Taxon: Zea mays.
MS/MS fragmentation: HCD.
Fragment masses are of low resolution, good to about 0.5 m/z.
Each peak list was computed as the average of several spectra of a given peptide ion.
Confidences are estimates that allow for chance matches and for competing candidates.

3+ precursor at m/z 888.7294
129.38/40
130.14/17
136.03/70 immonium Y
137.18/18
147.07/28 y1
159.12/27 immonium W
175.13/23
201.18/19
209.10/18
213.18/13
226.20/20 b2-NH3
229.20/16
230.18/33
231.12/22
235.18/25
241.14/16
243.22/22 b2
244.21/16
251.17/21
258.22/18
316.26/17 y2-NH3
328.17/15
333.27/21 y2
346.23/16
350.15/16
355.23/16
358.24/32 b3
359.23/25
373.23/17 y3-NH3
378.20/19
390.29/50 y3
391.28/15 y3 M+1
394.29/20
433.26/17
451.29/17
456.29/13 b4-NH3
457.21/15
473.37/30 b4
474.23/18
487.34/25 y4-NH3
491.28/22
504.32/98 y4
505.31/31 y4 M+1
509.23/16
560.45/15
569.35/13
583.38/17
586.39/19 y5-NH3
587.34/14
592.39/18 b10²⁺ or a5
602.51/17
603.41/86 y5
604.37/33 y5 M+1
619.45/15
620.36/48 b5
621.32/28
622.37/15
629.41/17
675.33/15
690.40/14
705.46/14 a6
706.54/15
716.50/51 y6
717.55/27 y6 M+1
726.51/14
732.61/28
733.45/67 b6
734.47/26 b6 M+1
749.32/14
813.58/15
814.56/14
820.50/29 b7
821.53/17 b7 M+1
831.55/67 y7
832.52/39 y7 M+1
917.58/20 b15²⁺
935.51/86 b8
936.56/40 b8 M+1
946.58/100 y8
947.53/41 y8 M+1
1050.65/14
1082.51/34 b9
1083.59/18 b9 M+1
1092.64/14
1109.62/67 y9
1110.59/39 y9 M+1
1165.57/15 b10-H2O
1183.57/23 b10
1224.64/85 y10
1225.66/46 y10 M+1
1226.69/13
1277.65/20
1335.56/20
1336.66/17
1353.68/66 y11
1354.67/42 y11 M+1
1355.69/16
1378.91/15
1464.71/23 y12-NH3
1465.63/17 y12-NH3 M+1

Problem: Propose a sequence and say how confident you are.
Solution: NKDDFLSDFTQEDYDDIVNGWK
Estimated probability: 0.99

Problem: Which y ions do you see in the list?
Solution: y1, y2, y3, y4, y5, y6, y7, y8, y9, y10 and y11.

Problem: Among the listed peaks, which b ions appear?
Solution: b2, b3, b4, b5, b6, b7, b8, b9, b10 and b15.